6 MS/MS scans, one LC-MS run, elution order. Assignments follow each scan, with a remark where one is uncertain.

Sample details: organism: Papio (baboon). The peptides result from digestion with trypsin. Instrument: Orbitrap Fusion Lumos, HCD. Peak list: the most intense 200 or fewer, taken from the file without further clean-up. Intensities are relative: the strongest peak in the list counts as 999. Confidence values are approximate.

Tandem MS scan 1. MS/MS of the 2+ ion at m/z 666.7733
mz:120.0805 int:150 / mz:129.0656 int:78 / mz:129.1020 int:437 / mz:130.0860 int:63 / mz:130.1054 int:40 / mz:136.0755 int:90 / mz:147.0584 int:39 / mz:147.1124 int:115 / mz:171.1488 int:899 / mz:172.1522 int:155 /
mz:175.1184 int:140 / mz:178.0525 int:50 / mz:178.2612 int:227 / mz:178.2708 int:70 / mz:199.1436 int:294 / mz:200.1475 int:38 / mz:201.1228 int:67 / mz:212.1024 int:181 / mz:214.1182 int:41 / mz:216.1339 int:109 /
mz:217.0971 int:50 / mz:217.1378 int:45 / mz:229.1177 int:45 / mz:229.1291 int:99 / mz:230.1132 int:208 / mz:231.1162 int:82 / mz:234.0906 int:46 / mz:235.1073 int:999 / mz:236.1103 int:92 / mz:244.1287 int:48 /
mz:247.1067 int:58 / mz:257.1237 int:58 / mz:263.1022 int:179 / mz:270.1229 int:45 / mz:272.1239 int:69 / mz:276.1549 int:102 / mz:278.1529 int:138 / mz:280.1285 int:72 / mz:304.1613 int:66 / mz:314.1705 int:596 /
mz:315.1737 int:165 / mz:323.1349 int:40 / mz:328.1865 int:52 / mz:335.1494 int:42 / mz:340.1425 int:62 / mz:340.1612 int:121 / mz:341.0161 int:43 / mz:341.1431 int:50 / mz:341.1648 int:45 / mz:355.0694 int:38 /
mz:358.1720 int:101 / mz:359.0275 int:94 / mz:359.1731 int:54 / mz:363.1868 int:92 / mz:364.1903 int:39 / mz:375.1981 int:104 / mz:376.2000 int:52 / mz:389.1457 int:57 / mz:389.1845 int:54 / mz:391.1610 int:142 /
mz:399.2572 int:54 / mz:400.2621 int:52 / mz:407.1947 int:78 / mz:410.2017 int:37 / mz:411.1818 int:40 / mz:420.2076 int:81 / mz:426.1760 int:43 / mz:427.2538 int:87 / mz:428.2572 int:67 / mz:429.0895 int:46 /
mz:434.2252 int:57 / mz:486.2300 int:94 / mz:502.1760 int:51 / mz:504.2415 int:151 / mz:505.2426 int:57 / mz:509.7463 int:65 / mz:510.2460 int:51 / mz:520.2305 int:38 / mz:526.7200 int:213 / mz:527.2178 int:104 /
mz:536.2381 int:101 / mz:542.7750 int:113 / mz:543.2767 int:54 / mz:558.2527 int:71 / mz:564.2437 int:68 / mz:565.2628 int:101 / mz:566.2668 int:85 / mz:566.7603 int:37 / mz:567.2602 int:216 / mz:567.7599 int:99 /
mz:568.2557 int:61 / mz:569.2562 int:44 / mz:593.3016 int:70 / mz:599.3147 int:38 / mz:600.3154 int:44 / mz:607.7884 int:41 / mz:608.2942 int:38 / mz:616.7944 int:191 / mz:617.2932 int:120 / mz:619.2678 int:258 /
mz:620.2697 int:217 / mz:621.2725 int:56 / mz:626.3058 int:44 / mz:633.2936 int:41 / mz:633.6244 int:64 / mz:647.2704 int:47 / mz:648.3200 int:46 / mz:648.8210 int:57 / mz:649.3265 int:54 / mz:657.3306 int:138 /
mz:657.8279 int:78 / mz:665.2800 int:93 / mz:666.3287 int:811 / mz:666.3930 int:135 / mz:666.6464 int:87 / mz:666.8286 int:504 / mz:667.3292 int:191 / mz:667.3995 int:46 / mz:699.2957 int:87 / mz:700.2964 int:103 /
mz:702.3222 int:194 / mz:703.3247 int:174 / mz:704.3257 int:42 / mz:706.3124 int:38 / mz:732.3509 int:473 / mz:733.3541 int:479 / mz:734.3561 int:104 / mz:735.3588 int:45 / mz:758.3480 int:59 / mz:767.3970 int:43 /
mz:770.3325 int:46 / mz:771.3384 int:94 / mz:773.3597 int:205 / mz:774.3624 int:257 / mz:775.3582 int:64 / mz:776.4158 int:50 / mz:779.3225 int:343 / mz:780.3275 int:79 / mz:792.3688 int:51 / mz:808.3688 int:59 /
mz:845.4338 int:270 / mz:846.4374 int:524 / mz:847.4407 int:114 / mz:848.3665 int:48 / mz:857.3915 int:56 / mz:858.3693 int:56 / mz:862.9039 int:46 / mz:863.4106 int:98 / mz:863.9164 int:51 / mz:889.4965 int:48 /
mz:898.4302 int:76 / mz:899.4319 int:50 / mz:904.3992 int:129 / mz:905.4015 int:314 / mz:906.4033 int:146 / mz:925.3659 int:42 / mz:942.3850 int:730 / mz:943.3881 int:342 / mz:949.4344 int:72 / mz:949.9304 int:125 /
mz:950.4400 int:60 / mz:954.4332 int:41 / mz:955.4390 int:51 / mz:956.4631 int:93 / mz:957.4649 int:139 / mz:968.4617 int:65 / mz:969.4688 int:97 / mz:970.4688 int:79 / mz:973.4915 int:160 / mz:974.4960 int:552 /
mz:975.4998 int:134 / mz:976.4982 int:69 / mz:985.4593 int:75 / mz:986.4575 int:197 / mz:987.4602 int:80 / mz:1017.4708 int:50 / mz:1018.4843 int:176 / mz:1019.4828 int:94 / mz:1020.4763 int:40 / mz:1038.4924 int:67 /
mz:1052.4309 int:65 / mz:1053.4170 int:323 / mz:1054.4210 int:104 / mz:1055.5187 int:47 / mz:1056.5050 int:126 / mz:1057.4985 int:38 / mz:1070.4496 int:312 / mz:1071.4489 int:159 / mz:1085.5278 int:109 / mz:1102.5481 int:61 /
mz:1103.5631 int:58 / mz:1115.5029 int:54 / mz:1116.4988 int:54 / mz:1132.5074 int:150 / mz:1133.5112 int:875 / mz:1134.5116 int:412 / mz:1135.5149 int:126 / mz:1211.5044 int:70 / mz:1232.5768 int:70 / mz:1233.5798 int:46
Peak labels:
m/z 235.1073: a2+
m/z 942.3850: y7+
m/z 129.1020: y1-H2O+
m/z 779.3225: y6+
m/z 943.3881: y7+ isotope
m/z 1053.4170: y8-NH3+
m/z 1070.4496: y8+
m/z 526.7200: y8-H2O++
m/z 263.1022: b2+
m/z 1071.4489: y8+ isotope
m/z 120.0805: imm F
m/z 391.1610: b3+
m/z 278.1529: y2+
m/z 147.1124: y1+
m/z 527.2178: y8-H2O++ isotope
m/z 1054.4210: y8-NH3+ isotope
m/z 536.2381: y4+
m/z 236.1103: a2+ isotope
m/z 136.0755: imm Y
m/z 780.3275: y6+ isotope
m/z 407.1947: y3+
m/z 1052.4309: y8-H2O+
m/z 130.0860: y1-NH3+
m/z 389.1845: y3-H2O+
m/z 502.1760: internal NEEE
m/z 647.2704: y5-H2O+
m/z 925.3659: y7-NH3+
m/z 130.1054: y1-H2O+ isotope
Rank 1: DFQYNEEEMK
Confidence: firm, 99%

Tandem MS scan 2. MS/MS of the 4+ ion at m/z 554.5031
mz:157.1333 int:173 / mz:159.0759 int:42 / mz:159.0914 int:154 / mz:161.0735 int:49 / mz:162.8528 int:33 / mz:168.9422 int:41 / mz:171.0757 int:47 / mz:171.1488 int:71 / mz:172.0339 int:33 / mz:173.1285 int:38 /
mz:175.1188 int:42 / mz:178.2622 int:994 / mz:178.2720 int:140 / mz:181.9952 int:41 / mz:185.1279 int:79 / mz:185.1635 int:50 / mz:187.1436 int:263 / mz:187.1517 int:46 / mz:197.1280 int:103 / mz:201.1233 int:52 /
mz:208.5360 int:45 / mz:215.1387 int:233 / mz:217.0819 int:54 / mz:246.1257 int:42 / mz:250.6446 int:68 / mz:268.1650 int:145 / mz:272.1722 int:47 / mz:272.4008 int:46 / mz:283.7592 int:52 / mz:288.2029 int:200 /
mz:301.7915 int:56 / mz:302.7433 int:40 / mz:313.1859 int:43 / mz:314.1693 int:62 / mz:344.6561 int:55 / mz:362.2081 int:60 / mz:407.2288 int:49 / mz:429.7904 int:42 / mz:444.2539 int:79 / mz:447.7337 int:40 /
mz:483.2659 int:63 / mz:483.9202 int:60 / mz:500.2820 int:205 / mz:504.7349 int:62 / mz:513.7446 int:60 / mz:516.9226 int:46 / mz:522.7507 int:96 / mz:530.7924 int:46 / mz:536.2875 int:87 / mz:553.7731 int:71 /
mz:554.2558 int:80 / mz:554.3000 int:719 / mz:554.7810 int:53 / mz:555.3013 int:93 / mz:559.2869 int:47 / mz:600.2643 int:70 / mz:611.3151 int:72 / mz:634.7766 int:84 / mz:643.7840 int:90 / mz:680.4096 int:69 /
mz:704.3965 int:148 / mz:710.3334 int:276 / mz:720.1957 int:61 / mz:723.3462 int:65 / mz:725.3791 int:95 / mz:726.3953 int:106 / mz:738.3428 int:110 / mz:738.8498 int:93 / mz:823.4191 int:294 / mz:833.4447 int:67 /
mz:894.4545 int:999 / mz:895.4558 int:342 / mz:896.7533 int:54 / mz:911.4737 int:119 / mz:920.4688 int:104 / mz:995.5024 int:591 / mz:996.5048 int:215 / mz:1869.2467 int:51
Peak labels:
m/z 500.2820: y4+
m/z 288.2029: y2+
m/z 159.0914: imm W
m/z 643.7840: b10++
m/z 634.7766: b10-H2O++
m/z 611.3151: y5-NH3+
m/z 600.2643: b9++
m/z 250.6446: y4++
m/z 175.1188: y1+
Rank 1: SQHERDPWYSWDQPDLR
Confidence: good, 90%
Probably co-isolated: ITALDEFATK (2+, m/z 554.80): b2+ 215.1387, y6+ 710.3334, y7+ 823.4191, y8+ 894.4545, y9+ 995.5024

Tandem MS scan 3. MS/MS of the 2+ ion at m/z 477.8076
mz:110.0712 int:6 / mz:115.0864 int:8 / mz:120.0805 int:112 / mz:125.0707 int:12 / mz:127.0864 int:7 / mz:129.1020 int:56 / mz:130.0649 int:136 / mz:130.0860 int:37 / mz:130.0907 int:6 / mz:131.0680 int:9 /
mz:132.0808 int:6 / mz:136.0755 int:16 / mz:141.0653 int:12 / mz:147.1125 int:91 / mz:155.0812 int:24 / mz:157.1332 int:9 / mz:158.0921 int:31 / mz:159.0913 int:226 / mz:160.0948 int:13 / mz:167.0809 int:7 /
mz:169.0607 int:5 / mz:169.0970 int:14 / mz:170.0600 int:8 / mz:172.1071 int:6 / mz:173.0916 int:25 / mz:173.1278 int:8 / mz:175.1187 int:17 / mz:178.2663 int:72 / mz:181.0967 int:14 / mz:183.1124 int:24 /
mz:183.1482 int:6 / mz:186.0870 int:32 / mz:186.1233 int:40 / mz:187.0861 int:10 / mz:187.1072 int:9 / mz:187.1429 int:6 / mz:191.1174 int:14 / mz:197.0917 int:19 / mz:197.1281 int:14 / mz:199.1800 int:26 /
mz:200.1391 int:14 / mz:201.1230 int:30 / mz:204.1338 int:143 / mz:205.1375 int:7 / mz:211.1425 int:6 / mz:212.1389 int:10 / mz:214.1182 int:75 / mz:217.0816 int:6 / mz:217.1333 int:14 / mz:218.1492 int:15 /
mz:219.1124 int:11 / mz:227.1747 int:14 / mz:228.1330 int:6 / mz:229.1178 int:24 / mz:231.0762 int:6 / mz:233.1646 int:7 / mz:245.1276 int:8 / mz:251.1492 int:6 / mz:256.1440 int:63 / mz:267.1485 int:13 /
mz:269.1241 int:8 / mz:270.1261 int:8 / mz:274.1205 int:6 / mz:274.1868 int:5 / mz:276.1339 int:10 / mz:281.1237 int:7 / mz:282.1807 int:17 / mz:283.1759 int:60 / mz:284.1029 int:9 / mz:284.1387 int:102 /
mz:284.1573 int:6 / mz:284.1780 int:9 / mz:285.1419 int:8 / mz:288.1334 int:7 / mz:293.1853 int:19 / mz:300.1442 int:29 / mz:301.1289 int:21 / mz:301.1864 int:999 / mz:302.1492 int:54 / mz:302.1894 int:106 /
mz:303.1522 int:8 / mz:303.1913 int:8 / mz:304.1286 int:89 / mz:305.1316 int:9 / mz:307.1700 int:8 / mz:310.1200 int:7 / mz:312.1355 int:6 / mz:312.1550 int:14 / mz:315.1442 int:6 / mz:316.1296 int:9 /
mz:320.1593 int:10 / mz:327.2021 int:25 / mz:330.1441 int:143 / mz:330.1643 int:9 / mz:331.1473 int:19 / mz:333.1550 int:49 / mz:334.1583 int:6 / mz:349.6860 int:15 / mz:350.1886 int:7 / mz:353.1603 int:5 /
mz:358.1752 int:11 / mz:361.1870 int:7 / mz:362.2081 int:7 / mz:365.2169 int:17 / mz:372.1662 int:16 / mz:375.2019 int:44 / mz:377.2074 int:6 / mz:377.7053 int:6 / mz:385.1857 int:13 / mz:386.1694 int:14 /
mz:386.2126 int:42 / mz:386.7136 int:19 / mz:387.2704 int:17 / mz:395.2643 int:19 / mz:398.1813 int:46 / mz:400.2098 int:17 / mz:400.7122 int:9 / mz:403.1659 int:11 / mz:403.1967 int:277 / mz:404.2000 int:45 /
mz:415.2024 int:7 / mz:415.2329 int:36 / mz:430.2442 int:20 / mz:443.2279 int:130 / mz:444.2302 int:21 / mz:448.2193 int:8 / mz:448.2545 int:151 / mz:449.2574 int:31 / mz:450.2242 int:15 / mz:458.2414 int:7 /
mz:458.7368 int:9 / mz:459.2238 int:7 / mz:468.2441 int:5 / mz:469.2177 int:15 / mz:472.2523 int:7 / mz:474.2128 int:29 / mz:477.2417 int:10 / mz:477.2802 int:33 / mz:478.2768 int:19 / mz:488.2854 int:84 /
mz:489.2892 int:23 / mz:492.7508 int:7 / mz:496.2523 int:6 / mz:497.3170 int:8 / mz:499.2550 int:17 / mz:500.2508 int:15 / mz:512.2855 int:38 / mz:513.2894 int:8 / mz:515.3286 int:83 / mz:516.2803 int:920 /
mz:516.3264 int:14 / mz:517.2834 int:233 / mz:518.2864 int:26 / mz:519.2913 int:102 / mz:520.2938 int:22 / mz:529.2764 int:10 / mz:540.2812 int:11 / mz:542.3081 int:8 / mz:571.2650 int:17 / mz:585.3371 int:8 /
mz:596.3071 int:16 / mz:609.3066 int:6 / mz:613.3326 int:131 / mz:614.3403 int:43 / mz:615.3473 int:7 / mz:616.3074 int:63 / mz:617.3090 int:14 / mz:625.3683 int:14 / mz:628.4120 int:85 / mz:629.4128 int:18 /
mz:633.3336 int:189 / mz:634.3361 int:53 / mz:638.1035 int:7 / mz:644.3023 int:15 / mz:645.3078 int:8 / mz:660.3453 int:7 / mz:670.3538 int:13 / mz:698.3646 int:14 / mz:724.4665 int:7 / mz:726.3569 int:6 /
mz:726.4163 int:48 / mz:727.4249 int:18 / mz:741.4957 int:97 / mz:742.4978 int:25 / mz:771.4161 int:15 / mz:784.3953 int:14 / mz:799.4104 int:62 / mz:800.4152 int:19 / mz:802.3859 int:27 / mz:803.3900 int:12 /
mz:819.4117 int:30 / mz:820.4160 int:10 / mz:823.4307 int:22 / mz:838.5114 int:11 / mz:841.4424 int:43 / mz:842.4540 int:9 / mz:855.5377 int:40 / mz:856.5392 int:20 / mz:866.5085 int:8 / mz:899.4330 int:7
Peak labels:
m/z 741.4957: y6+
m/z 628.4120: y5+
m/z 515.3286: y4+
m/z 214.1182: b2+
m/z 855.5377: y7+
m/z 186.1233: a2+
m/z 158.0921: y1-NH3+
m/z 327.2021: b3+
m/z 742.4978: y6+ isotope
m/z 856.5392: y7+ isotope
m/z 197.0917: b2-NH3+
m/z 629.4128: y5+ isotope
m/z 175.1187: y1+
m/z 387.2704: y3+
m/z 838.5114: y7-NH3+
m/z 497.3170: y4-H2O+
m/z 724.4665: y6-NH3+
m/z 274.1868: y2+
Rank 1: VNLLQIVR
Confidence: good, 90%

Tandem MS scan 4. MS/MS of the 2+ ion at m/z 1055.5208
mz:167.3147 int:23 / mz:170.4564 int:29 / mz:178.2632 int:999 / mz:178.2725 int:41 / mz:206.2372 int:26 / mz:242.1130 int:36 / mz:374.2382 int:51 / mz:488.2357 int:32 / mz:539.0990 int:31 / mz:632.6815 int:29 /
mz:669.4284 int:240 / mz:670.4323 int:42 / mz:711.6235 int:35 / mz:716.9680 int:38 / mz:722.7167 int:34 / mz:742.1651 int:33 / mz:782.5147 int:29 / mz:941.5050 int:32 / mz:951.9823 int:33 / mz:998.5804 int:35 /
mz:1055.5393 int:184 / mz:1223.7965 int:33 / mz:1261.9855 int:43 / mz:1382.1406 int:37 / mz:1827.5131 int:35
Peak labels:
m/z 669.4284: y6+
m/z 374.2382: y3+
m/z 670.4323: y6+ isotope
m/z 242.1130: b3-H2O+
m/z 998.5804: y9+
m/z 488.2357: b5+
m/z 782.5147: y7+
Rank 1: TTGLDMSEYNSEIPVVNLK
Confidence: good, 90%

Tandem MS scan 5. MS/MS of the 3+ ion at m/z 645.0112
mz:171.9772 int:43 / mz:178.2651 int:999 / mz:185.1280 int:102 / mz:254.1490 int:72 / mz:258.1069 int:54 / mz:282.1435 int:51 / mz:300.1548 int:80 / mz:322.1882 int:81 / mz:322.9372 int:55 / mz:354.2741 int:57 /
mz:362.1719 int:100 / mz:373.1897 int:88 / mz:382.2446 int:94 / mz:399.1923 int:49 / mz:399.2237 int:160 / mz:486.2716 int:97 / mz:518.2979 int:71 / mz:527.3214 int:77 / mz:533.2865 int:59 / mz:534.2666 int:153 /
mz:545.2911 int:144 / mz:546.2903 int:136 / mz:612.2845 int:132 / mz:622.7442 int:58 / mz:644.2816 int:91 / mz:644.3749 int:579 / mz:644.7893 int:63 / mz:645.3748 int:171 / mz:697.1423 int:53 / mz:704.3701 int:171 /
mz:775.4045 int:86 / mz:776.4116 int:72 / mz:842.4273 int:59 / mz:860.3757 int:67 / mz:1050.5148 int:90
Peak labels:
m/z 704.3701: y6+
m/z 534.2666: y4+
m/z 486.2716: b4+
m/z 1050.5148: y10+
m/z 373.1897: b3+
m/z 775.4045: y7+
m/z 322.1882: y2+
m/z 776.4116: y7+ isotope
Rank 1: VIC[Carbamidomethyl]LVGAGISTSAGIPDFR
Confidence: good, 90%

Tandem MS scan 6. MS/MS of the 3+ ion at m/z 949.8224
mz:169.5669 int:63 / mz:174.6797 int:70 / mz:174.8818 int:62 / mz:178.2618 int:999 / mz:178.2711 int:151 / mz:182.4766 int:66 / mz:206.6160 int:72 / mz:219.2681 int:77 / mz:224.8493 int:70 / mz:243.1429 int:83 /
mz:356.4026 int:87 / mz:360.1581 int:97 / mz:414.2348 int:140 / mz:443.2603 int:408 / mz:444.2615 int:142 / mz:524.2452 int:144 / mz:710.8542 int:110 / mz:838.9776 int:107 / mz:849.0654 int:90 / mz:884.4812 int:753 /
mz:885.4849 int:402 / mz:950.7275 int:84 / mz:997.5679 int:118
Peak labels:
m/z 884.4812: y9+
m/z 443.2603: y4+
m/z 885.4849: y9+ isotope
m/z 524.2452: b5+
m/z 444.2615: y4+ isotope
m/z 997.5679: y10+
m/z 710.8542: b13++
m/z 360.1581: internal DLM
Rank 1: EHGSLPQQTTLLDLMDALPSSGLPAQK
Confidence: tentative, 60%